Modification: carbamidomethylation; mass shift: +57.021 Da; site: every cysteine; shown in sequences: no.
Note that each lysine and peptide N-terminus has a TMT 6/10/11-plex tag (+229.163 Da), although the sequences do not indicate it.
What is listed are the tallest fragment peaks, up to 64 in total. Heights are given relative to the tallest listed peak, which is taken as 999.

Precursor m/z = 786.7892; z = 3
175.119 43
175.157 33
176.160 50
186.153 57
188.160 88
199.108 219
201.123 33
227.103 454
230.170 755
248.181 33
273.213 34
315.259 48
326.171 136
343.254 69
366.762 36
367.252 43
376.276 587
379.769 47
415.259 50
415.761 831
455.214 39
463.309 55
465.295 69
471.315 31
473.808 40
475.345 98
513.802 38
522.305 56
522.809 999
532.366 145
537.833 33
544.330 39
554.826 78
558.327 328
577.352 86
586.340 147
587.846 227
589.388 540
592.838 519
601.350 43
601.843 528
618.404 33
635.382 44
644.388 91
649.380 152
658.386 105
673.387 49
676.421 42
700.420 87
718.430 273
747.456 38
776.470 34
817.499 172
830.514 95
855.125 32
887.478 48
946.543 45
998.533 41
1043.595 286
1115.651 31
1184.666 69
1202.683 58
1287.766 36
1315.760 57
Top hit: GKADVDASLPEVEGGVK
Probability: 99%
Theoretical neutral mass: 2357.3411 Da
Intensity explained: 81%
Species: Mus musculus
Precursor neutral mass: 2357.346 Da
Order not shown by the fragments: G1-D4
Peaks accounted for: internal PE-CO = 199.11, internal SL = 201.12, internal PE = 227.10, whole tag = 230.17, internal PEV = 326.17, y1 = 376.28, b4^2 = 415.76, internal PEVE = 455.21, b5^2 = 465.30, y2 = 475.35, b6-H2O^2 = 513.80, y8^2 = 522.31, b6^2 = 522.81, y3 = 532.37, internal KAD = 544.33, b7^2 = 558.33, y4 = 589.39, b8-H2O^2 = 592.84, b8^2 = 601.84, b9-H2O^2 = 649.38, b9^2 = 658.39, y5-H2O = 700.42, y5 = 718.43, y6 = 817.50, b4 = 830.51, y7 = 946.54, y8 = 1043.60, b7 = 1115.65, b8-H2O = 1184.67, b8 = 1202.68, a9 = 1287.77, b9 = 1315.76

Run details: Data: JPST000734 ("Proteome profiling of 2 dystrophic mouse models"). Origin (species): Mus musculus. Digestion protease: trypsin. Measured on Q Exactive (HCD).